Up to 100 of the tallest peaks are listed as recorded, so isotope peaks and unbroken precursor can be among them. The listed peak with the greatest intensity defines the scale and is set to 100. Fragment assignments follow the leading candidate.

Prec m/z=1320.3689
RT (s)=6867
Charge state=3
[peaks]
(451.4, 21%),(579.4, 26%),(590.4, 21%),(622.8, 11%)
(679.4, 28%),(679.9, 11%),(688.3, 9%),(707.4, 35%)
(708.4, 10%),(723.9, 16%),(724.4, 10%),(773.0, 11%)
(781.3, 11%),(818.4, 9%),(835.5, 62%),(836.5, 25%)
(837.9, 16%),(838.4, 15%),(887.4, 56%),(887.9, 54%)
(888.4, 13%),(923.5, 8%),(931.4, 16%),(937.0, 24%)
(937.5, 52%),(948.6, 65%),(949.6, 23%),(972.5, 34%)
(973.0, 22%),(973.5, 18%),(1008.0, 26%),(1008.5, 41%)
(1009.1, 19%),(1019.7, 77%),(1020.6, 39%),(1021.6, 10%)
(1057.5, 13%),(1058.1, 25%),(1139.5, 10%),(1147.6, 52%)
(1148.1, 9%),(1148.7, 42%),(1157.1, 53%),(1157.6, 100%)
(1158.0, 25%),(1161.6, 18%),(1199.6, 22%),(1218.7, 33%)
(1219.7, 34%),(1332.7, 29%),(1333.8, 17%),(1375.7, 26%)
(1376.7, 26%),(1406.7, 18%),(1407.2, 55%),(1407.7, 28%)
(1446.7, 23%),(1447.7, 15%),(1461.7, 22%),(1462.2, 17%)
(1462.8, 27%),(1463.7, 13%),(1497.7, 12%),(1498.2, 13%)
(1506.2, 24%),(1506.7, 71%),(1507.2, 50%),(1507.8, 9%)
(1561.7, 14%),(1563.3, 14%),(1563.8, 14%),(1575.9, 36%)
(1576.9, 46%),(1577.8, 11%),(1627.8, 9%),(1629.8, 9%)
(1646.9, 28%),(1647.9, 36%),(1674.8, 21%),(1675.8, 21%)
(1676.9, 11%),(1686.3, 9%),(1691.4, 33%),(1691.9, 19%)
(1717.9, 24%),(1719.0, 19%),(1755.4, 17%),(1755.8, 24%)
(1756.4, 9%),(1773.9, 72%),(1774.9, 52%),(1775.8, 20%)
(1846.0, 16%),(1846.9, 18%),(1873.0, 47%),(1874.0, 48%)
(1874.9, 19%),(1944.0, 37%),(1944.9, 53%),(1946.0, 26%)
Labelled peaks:
451.4: y1+ +K[TMTpro]
579.4: y2+ +Q
707.4: y3+ +Q
835.5: y4+ +Q
948.6: y5+ +L
1019.7: y6+ +A
1147.6: y7+ +Q
1218.7: y8+ +A
1332.7: y9+ +N
1461.7: y10+ +E
1575.9: y11+ +N
1646.9: y12+ +A
1717.9: y13+ +A
1846.0: y14+ +Q
923.5: y14++
1944.9: y15+ +V
1199.6: y20++
590.4: b3+ +[TMTpro]-AVD
931.4: b6+ +PED
1161.6: b8+ +TE
1375.7: b10+ +TL
1446.7: b11+ +A
1561.7: b12+ +D
1674.8: b13+ +L
1773.9: b14+ +V
1873.0: b15+ +V
1944.0: b16+ +A
972.5: b16++
1008.0: b17++ +A
1057.5: b18++ +V
1157.6: b20++ +QA
1407.2: b25++
1506.7: b27++ +QA
1755.4: b31++
818.4: y4-NH3+
1629.8: y12-NH3+
1755.8: b14-H2O+
1148.1: b20-H2O++
708.4: y3+ isotope
836.5: y4+ isotope
949.6: y5+ isotope
1020.6: y6+ isotope
1333.8: y9+ isotope
1376.7: b10+ isotope
1447.7: b11+ isotope
1647.9: y12+ isotope
1675.8: b13+ isotope
1719.0: y13+ isotope
1774.9: b14+ isotope
1846.9: y14+ isotope
1874.0: b15+ isotope
1946.0: y15+ isotope
Peptide: [TMTpro]-AVDPEDTETLADLVVAAVQAANENAQALQQQK[TMTpro] - 99%
Modified residues: a TMTpro tag on the N-terminus and a TMTpro tag on K32; Molecular formula: C157[13C]14H282N42[15N]4O60; Calculated monoisotopic mass: 3958.0780 Da; Mass error: +1.7 ppm; Share of listed intensity explained: 61%; Bonds covered: 25 of 31; From protein: Nucleoid-associated protein KY5_4283 (KY5_4283, A0A291QC68); Neutral mass: 3958.085 Da; Order not shown by the fragments: A1-D3, P4-D6, T7-E8, T9-L10

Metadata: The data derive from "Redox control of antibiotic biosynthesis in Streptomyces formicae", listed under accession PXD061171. Organism(s): Streptomyces formicae. Recorded for this sample: material: whole-cell biomass; medium: SFM agar; time: 5 days growth. For digestion, trypsin was used. Acquisition details: instrument Orbitrap Eclipse, fragmentation CID. Expect fragment mass errors of up to 0.5 m/z.